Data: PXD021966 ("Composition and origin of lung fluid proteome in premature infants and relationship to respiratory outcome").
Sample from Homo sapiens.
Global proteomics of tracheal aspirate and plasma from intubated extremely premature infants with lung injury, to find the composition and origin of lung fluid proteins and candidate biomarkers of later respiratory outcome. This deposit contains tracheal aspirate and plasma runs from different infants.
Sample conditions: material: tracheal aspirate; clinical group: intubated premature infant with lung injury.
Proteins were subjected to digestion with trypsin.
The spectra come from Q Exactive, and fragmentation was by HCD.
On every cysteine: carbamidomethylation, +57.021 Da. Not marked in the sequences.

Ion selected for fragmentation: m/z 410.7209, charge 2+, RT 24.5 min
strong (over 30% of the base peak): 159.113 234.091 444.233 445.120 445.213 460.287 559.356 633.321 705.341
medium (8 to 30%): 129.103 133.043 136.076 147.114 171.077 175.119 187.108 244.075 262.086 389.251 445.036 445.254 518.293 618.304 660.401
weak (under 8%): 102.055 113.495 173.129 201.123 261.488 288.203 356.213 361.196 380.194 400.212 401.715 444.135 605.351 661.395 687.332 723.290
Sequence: CTVATLR, 99%
Modified residues: only the fixed ones | Cleavages seen: 6 of 6 | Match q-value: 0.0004 | Protein: Albumin (ALB, P02768) | Precursor neutral mass: 819.427 Da
Marked peaks: 133.043 is a1+; 175.119 is y1+; 234.091 is a2+; 244.075 is b2-H2O+; 262.086 is b2+; 288.203 is y2+; 389.251 is y3+; 401.715 is p-H2O++; 460.287 is y4+; 559.356 is y5+; 660.401 is y6+